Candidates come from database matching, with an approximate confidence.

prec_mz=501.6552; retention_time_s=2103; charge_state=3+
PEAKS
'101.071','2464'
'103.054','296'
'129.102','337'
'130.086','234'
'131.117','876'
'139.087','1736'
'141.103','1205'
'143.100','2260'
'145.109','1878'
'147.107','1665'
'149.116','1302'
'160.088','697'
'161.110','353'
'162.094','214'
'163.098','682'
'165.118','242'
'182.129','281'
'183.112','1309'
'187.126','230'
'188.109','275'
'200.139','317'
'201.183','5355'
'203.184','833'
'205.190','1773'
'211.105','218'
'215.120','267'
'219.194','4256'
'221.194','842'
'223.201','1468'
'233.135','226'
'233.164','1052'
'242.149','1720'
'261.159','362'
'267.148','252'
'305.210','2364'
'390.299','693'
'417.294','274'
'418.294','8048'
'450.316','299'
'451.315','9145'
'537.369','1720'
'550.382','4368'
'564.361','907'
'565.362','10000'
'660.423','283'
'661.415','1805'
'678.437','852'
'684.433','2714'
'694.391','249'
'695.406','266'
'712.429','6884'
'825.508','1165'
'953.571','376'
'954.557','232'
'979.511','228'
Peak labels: y1 +K[iTRAQ8plex] at 451.315 | y2 +V at 550.382 | y3 +Q at 678.437 | b1 +[iTRAQ8plex]-L at 418.294 | b2 +F at 565.362 | b3 +F at 712.429 | b4 +L at 825.508 | b5 +Q at 953.571 | y3-NH3 at 661.415 | a1 at 390.299 | a2 at 537.369 | a3 at 684.433 | int(FL-CO) at 233.164 | int(LQ) at 242.149 | int(FL) at 261.159 | Q immonium at 101.071 | cleaved tag at 305.210
Possible peptides: {"[iTRAQ8plex]-LFFLQVK[iTRAQ8plex]": "near certain"}
Chemical formula: C60[13C]14H119N15[15N]2O15 | Calculated monoisotopic mass: 1501.9482 Da | Share of listed intensity explained: 62% | Cleavages seen: 6 of 6

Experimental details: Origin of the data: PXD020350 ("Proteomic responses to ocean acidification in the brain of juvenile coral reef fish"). The sample under study is from Acanthochromis polyacanthus. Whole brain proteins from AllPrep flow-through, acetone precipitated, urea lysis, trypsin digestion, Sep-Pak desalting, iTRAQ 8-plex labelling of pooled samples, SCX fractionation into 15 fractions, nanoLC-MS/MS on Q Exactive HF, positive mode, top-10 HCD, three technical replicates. Conditions of this sample: material: whole brain; time: juvenile, 5 weeks old; extract: protein, tryptic peptides, SCX fractionated; mixed channels: control and elevated CO2 (short-term, long-term, inter-generational) for sensitive and tolerant parental phenotypes. Digestion: trypsin. The experiment used Q Exactive HF as its mass spectrometer.